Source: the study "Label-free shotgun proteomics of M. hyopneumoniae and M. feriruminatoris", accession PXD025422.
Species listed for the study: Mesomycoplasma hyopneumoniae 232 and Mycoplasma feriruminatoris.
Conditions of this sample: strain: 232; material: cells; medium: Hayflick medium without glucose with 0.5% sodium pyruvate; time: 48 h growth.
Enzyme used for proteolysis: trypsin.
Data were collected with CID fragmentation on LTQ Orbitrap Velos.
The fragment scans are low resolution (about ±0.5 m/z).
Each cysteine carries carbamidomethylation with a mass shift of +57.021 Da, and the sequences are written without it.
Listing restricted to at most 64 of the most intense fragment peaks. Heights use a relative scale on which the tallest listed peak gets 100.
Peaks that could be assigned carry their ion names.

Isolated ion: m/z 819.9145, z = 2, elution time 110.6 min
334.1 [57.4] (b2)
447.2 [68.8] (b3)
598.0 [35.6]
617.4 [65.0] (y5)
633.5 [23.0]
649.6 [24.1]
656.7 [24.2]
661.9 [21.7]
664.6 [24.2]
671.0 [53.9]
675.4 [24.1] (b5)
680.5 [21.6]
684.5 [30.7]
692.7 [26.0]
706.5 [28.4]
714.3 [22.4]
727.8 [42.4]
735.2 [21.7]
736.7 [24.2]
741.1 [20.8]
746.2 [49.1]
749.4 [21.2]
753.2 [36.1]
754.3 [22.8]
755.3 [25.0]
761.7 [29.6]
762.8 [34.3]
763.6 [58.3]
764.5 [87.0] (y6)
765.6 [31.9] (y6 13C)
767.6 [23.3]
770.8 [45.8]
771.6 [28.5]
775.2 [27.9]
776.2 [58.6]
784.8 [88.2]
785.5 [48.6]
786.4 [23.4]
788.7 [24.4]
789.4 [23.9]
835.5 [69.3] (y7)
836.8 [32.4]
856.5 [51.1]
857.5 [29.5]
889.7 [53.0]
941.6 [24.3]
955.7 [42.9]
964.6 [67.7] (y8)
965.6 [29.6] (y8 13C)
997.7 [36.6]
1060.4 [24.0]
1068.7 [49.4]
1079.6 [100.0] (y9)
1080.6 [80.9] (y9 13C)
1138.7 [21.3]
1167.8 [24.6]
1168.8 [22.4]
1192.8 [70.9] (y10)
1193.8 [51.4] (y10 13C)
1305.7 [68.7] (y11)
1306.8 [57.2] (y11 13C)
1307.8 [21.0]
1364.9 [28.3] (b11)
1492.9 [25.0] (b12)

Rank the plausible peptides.
FWLIDEAFDNIQK
Certainty: 99%
Lower-ranked matches: -

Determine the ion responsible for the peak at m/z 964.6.
The identity of the m/z 964.6 peak is y8: the last 8 residues (EAFDNIQK), charge 1+.